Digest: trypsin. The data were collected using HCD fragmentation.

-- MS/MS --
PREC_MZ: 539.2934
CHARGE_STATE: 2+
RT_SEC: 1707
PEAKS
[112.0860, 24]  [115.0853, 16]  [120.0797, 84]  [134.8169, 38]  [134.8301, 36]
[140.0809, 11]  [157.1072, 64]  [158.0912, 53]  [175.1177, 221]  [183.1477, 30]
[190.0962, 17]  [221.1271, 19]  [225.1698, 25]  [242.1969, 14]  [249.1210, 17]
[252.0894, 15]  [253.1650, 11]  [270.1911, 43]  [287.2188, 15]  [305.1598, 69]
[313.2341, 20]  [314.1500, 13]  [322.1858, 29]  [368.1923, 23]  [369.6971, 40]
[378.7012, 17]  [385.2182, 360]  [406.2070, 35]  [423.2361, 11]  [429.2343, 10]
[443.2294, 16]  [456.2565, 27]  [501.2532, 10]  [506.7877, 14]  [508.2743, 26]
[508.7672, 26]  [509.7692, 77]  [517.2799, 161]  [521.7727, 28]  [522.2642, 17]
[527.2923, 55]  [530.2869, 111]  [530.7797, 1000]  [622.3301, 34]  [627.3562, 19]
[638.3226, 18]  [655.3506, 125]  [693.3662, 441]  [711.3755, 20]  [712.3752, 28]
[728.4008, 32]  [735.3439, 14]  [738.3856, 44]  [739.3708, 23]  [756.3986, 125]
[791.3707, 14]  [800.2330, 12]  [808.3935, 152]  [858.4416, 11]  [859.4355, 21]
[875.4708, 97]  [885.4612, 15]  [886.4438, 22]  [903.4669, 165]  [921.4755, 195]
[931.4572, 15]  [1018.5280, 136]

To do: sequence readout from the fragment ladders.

Converting the precursor at m/z 539.2934 (2+) to neutral mass gives 1076.572 Da.

y ladder as read from the C-terminus, with water plus a proton (19.018) as the base:
y1 175.1177: +156.0999 = R
y2 322.1858: +147.0681 = F
y3 423.2361: +101.0503 = T
y5 622.3301: +199.0940 = a gap that could be A + Q
y6 693.3662: +71.0361 = A
y7 808.3935: +115.0273 = D
y8 921.4755: +113.0820 = L/I
From the last y ion to the intact peptide (MH+): 156.10 = R

The b ions, taken from the N-terminus, build up from a proton (1.007):
b2 270.1911: +269.1838 = a gap that could be L/I + R
b3 385.2182: +115.0271 = D
b4 456.2565: +71.0383 = A
b5 527.2923: +71.0358 = A
b6 655.3506: +128.0583 = Q
b7 756.3986: +101.0480 = T
b8 903.4669: +147.0683 = F
(MH+ - H2O) less the final b ion: 156.10 = R

matched_peptide = RLDAAQTFR; calculated_mass = 1076.573 Da. Caveat: nothing in these steps tells L from I.

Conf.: very high
Fragment ions:
  175.1177 y1
  322.1858 y2
  423.2361 y3
  622.3301 y5
  693.3662 y6
  808.3935 y7
  921.4755 y8
  270.1911 b2
  385.2182 b3
  456.2565 b4
  527.2923 b5
  655.3506 b6
  756.3986 b7
  378.7012 b7^2
  903.4669 b8
  157.1072 y1-H2O
  158.0912 y1-NH3
  305.1598 y2-NH3
  406.2070 y3-NH3
  791.3707 y7-NH3
  253.1650 b2-NH3
  368.1923 b3-NH3
  638.3226 b6-NH3
  738.3856 b7-H2O
  739.3708 b7-NH3
  369.6971 b7-H2O^2
  885.4612 b8-H2O
  886.4438 b8-NH3
  443.2294 b8-H2O^2
  242.1969 a2
  627.3562 a6
  728.4008 a7
  875.4708 a8
  530.2869 precursor-H2O^2
  530.7797 precursor-NH3^2
  221.1271 internal TF-CO
  249.1210 internal TF
  112.0860 imm. R-NH3
  120.0797 imm. F